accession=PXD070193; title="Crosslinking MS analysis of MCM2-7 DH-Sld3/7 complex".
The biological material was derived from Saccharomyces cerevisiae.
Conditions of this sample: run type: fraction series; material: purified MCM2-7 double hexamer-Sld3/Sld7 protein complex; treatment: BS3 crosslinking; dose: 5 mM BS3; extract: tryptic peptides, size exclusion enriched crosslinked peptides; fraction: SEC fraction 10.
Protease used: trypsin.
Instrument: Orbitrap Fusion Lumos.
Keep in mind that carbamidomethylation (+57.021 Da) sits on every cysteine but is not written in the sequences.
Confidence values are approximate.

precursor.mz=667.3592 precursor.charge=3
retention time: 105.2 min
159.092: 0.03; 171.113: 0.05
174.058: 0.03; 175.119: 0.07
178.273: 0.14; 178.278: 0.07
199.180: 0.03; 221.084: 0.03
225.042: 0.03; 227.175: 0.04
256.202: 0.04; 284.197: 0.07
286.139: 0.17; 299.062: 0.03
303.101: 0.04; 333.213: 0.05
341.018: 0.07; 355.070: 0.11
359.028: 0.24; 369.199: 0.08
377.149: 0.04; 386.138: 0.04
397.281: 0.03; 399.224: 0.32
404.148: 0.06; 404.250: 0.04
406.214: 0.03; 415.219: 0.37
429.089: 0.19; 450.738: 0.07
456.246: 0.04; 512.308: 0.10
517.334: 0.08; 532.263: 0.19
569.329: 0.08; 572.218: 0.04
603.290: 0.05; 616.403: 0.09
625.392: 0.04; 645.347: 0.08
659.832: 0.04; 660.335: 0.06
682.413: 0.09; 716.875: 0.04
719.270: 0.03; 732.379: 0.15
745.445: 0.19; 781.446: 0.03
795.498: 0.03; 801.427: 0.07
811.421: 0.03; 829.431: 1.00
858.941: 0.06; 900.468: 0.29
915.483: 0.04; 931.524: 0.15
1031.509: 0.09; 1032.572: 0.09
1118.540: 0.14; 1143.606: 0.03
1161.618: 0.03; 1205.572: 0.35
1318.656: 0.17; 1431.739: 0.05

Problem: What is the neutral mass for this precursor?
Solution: Neutral mass: 1999.056 Da; formula: (m/z − 1.00728) × 3.

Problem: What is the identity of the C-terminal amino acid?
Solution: R = arginine.

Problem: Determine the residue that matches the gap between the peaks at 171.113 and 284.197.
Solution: A residue mass of 113.084, that of leucine or isoleucine (L/I), matches the observed gap of 113.084.

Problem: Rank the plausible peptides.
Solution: GIIDK[Acetyl]IISSMAPSIYGHR (prob. 0.90)

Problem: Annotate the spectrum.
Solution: y7+ (829.431); y7++ (415.219); y11+ (1205.572); b4+ (399.224); y8+ (900.468); y4+ (532.263); y12+ (1318.656); internal DK[Acetyl] (286.139); y6+ (732.379); y10+ (1118.540); internal IIDK[Acetyl] (512.308); b6+ (682.413); y9+ (1031.509); y5+ (645.347); y3+ (369.199); b5+ (569.329); y1+ (175.119); b3+ (284.197); y14++ (801.427); y8++ (450.738); y15++ (858.941); y12++ isotope (660.335); b2+ (171.113); y11++ (603.290); y13+ (1431.739); internal II (227.175); y16++ (915.483); y12++ (659.832); a3+ (256.202); internal SSMA (377.149); y7-H2O+ (811.421); internal K[Acetyl]II (397.281); b7+ (795.498); internal II-CO (199.180); y7-H2O++ (406.214)

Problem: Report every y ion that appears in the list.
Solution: y1, y3, y4, y5, y6, y7, y8, y9, y10, y11, y12, y13, y14, y15 and y16.

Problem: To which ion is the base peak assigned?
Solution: Assignment for m/z 829.431: y7+, i.e. the last 7 residues (PSIYGHR), charge 1+.

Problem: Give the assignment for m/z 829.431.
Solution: It is y7+ at m/z 829.431: the last 7 residues (PSIYGHR), charge 1+.